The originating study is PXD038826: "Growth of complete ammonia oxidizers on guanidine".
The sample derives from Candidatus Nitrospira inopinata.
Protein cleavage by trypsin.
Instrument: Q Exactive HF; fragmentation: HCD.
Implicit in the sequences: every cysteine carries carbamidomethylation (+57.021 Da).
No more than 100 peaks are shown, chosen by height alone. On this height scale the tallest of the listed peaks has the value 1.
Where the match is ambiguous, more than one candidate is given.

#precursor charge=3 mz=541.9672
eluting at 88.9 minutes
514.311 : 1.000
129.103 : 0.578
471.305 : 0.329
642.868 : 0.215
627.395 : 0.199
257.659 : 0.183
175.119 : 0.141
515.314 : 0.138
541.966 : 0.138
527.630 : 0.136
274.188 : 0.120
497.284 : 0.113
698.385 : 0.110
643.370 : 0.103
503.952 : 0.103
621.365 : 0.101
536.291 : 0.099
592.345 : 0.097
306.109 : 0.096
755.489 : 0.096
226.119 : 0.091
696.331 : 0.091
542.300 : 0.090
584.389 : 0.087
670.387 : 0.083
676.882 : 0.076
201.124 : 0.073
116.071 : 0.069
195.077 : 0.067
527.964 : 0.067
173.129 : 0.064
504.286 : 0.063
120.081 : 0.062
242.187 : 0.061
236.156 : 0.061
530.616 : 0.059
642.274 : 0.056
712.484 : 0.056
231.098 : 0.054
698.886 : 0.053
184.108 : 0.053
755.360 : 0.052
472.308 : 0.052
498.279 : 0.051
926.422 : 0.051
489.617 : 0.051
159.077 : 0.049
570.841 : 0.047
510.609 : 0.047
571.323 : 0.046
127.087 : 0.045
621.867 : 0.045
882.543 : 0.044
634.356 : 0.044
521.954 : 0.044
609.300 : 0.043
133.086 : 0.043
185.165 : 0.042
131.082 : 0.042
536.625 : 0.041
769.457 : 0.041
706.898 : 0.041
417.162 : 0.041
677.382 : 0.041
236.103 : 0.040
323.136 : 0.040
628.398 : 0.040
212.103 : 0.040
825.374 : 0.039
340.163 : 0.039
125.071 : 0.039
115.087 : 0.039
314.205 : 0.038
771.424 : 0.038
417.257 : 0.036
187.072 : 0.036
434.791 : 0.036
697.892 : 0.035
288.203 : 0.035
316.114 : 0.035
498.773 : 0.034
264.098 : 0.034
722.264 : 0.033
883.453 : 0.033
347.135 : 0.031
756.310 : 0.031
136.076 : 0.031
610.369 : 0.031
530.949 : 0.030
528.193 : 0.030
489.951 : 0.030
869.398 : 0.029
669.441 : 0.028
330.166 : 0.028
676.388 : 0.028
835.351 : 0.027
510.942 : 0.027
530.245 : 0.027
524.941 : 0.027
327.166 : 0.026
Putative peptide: NPQTGEEIKIPAK[Carbamyl]R (prob. 85%)
Calculated monoisotopic mass: 1622.8740 Da | Share of listed intensity explained: 52% | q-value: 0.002 | Precursor neutral mass: 1622.880 Da | Order not shown by the fragments: G5-E7, A12-K13
Fragment annotation: int(TG-CO) at 131.082, int(TG) at 159.077, y1+ at 175.119, a2+ at 184.108, int(GE) at 187.072, b2-NH3+ at 195.077, b2+ at 212.103, int(PQ) at 226.119, int(IK) at 242.187, y4++ at 257.659, y5++ at 314.205, int(GEE) at 316.114, b3-NH3+ at 323.136, int(PQT) at 327.166, b3+ at 340.163, int(TGEE) at 417.162, y3+ at 417.257, y7++ at 434.791, y4-NH3+ at 497.284, y13+++ at 503.952, y13+++ 13C at 504.286, y4+ at 514.311, y4+ 13C at 515.314, parent-NH3+++ at 536.291, parent-NH3+++ 13C at 536.625, parent+++ at 541.966, parent+++ 13C at 542.300, y10++ at 592.345, y5-NH3+ at 610.369, y5+ at 627.395, y5+ 13C at 628.398, y11-NH3++ at 634.356, int(PQTGEE) at 642.274, y11++ at 642.868, y11++ 13C at 643.370, y12-H2O++ at 697.892, y12-NH3++ at 698.385, y12-NH3++ 13C at 698.886, y12++ at 706.898, y6+ at 755.489, b7+ at 756.310, b8+ at 869.398